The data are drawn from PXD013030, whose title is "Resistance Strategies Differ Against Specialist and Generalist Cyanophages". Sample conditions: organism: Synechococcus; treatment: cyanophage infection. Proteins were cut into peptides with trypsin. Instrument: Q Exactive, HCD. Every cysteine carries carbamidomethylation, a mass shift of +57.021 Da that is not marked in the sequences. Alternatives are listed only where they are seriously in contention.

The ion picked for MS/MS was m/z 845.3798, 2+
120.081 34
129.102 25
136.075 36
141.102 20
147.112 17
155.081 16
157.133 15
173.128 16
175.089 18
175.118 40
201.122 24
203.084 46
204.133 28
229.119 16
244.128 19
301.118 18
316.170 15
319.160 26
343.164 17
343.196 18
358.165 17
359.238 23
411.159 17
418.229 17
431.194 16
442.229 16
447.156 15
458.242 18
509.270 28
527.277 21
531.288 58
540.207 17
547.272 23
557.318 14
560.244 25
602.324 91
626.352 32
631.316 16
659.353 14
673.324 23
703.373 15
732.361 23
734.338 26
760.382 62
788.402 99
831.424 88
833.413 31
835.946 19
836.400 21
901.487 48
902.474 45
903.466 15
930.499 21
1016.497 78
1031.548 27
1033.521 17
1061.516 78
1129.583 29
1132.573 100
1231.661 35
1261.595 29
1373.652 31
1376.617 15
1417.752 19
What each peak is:
  175.118 y1
  359.238 y3
  531.288 y5
  602.324 y6
  788.402 y7
  901.487 y8
  1061.516 y9
  1261.595 y11
  1376.617 y12
  411.159 b6-H2O
  540.207 b7-H2O
Candidates:
1) AGAGGDEACLWAGDLAR: 90%
PTMs: only the fixed ones; Molecular formula: C70H108N22O25S; Calculated mass: 1688.7577 Da; Explained intensity: 27%; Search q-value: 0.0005; Order not fixed by the main ion series: A1-G5, E7-A8, G13-D14, L15-A16